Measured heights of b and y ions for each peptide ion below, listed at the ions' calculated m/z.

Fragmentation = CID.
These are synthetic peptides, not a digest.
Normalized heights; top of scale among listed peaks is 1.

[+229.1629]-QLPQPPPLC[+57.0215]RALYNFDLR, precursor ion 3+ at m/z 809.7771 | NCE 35
-----
288.203=0.16 y2
358.229=0.08 b1
471.313=0.09 b2
568.366=0.01 b3
664.341=0.01 y5
696.424=0.11 b4
708.903=0.02 b10²⁺
720.874=0.02 y11²⁺
744.421=0.01 b11²⁺
769.401=0.02 y12²⁺
793.477=0.02 b5
800.963=0.02 b12²⁺
866.454=0.07 y14²⁺
882.495=0.01 b13²⁺
930.483=0.01 y15²⁺
939.516=0.02 b14²⁺
940.489=0.02 y7
979.009=0.26 y16²⁺
1011.526=0.01 y8
1013.051=0.02 b15²⁺
1035.551=0.10 y17²⁺
1070.564=1.00 b16²⁺
1127.106=0.02 b17²⁺
-----

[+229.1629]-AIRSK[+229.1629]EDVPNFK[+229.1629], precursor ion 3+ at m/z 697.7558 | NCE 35
-----
367.724=0.01 y4²⁺
376.276=0.05 y1
507.845=0.01 b5²⁺
523.344=0.04 y2
570.393=0.01 b3
572.366=0.07 b6²⁺
629.880=1.00 b7²⁺
637.387=0.03 y3
657.424=0.03 b4
679.414=0.11 b8²⁺
734.440=0.14 y4
761.438=0.01 y9²⁺
784.962=0.03 b10²⁺
833.508=0.35 y5
858.496=0.02 b11²⁺
896.030=0.01 y11²⁺
948.535=0.02 y6
1258.752=0.03 b7
1357.820=0.01 b8
-----

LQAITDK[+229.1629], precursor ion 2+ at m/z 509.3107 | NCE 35
-----
242.150=0.46 b2
313.187=0.46 b3
353.221=0.02 y4²⁺
376.276=0.54 y1
388.739=0.11 y5²⁺
426.271=0.36 b4
452.769=0.16 y6²⁺
491.303=0.74 y2
527.319=0.20 b5
592.350=1.00 y3
642.346=0.10 b6
705.434=0.33 y4
776.472=0.75 y5
-----

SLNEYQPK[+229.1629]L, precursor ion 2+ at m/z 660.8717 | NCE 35
-----
315.166=0.01 b3
444.209=0.07 b4
489.360=0.03 y2
560.814=0.13 y7²⁺
586.413=1.00 y3
595.324=0.12 b8²⁺
607.272=0.15 b5
617.356=0.03 y8²⁺
714.471=0.26 y4
735.331=0.27 b6
877.534=0.16 y5
1006.577=0.03 y6
1120.620=0.01 y7
-----

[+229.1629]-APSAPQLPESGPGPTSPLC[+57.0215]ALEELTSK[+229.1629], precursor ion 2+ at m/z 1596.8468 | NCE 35
-----
463.308=0.08 y2
485.292=0.12 b3
556.329=0.44 b4
564.355=0.17 y3
653.382=0.02 b5
677.440=0.16 y4
781.441=0.52 b6
806.482=0.17 y5
894.525=1.00 b7
935.525=0.20 y6
965.014=0.08 y16²⁺
991.577=0.01 b8
993.524=0.05 y17²⁺
1037.040=0.04 y18²⁺
1048.609=0.14 y7
1101.562=0.02 y19²⁺
1119.646=0.21 y8
1120.620=0.35 b9
1150.088=0.30 y20²⁺
1206.630=0.11 y21²⁺
1207.652=0.27 b10
1264.673=0.36 b11
1279.677=0.22 y9
1319.186=0.42 y23²⁺
1354.704=0.10 y24²⁺
1361.726=0.03 b12
1392.761=0.04 y10
1398.220=0.02 y25²⁺
1418.748=0.15 b13
1446.747=0.59 y26²⁺
1489.813=0.81 y11
1576.845=0.20 y12
1616.848=0.05 b15
1677.893=0.05 y13
1703.880=0.12 b16
1774.946=0.40 y14
1800.933=0.01 b17
1831.967=0.15 y15
1914.017=0.05 b18
1929.020=0.70 y16
1986.042=0.43 y17
-----

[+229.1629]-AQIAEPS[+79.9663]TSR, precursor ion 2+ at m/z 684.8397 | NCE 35
-----
262.151=0.02 y2
301.207=0.02 b1
363.199=0.08 y3
429.266=0.04 b2
530.197=0.05 y4
542.350=0.09 b3
613.387=0.15 b4
627.250=0.88 y5
742.430=1.00 b5
827.329=0.06 y7
839.482=0.01 b6
940.414=0.02 y8
1194.561=0.01 b9
-----